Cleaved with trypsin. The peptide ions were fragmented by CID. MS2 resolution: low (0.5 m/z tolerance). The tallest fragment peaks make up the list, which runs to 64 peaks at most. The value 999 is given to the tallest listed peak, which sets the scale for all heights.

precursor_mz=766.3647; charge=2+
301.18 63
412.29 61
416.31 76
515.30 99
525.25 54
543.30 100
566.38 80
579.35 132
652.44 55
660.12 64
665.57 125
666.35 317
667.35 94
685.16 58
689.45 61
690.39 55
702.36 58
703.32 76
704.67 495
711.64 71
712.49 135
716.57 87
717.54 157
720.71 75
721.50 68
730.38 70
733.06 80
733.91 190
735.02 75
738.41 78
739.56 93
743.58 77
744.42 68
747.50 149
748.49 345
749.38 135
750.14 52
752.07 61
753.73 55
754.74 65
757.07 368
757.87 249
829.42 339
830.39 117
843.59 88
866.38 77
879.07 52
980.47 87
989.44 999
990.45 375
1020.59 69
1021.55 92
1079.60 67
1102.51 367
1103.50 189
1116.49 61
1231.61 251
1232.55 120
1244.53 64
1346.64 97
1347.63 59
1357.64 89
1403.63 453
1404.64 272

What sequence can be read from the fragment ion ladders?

The neutral mass of the precursor (m/z 766.3647, 2+) is 1530.715 Da.

y series from the C-terminal end, starting value H2O + H+ (19.018):
y(n) 416.31: +397.29 = unidentified residues
y(n) 579.35: +163.04 = Y
y(n) 666.35: +87.00 = S
y(n) 829.42: +163.07 = Y
y(n) 989.44: +160.02 = C(+57.02)
y(n) 1102.51: +113.07 = L/I
y(n) 1231.61: +129.10 = E
y(n) 1346.64: +115.03 = D
y(n) 1403.63: +56.99 = G
Going from the last y ion to the whole peptide (MH+): 128.09 = K/Q

We read the b series from the N-terminus, starting from a proton (1.007):
b(n) 301.18: +300.17 = possibly H + Y, or N + W
b(n) 543.30: +242.12 = possibly E + L/I, or K/Q + N
b(n) 703.32: +160.02 = C(+57.02)
b(n) 866.38: +163.06 = Y
b(n) 1116.49: +250.11 = possibly H + L/I, or S + Y
b(n) 1244.53: +128.04 = possibly K/Q, or A + G
b(n) 1357.64: +113.11 = L/I
Interval from the last b ion to the full peptide (MH+ less H2O): 156.07 = R

That gives (K/Q)GDELC(cam)YSY[gap 128.04]LR; these steps do not settle the rest. Leu and Ile weigh the same, so both are written L.

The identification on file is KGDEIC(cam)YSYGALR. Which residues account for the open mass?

GA weighs 128.059, for the gap of 128.04.
Whole peptide: calculated 1530.714 Da, measured 1530.715.

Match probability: 99%
Assigned peaks: y8 (989.44), y12 (1403.63), y8 13C (990.45), parent-18^2 (757.07), y9 (1102.51), y7 (829.42), y6 (666.35), y12 13C (1404.64), y10 (1231.61), y9 13C (1103.50), y5 (579.35), y10 13C (1232.55), y7 13C (830.39), b5 (543.30), a5 (515.30), y11 (1346.64), y6 13C (667.35), b12 (1357.64), b7 (866.38), y4 (416.31), b6 (703.32), b11 (1244.53), b3 (301.18), b9 (1116.49), b4-18 (412.29), y11 13C (1347.63), y12^2 (702.36), b5-18 (525.25)